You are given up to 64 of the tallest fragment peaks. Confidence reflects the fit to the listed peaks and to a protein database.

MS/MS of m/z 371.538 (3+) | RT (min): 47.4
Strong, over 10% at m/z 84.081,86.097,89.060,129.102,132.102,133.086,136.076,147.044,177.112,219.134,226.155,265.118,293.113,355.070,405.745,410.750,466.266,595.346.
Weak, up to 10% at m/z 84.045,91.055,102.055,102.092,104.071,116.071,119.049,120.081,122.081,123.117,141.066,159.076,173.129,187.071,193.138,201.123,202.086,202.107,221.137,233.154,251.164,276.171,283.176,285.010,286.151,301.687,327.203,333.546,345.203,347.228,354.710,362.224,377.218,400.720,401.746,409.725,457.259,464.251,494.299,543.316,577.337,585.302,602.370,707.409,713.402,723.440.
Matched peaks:
mz,ion
132.102,y(1) +L
219.134,y(2) +S
347.228,y(3) +K
494.299,y(4) +F
595.346,y(5) +T
723.440,y(6) +K
362.224,y(6)++
410.750,y(7)++ +P
293.113,b(2) +YE
201.123,y(2)-H2O
577.337,y(5)-H2O
401.746,y(7)-H2O++
466.266,y(8)-H2O++
265.118,a(2)
226.155,internal PK
276.171,internal FK
327.203,internal PKT
377.218,internal KTF
464.251,internal TFKS
602.370,internal PKTFK
84.045,Imm-E-H2O
84.081,Imm-K-NH3
86.097,Imm-L/I
102.055,Imm-E
120.081,Imm-F
136.076,Imm-Y
Leading candidate: YEPKTFKSL (confident, 99%)
Chemical formula: C53H81N11O15
Calculated monoisotopic mass: 1111.5914 Da
Explained intensity: 50%
Cleavages seen: 7 of 8
From protein: Large ribosomal subunit protein bL20m (MRPL20, Q9BYC9)
Protein positions: 108-116
Observed mass: 1111.592 Da

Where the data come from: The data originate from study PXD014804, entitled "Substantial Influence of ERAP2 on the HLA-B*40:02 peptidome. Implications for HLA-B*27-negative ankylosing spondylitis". In terms of species, the sample is from Homo sapiens. Experimental condition: strain: HMy2.C1R transfected with HLA-B*40:02; material: B lymphoblastoid cells; extract: HLA class I-bound peptides (W6/32 immunoaffinity, acid elution). The analysis was done without digesting the sample with a protease. MS instrument: Q Exactive | fragmentation: HCD.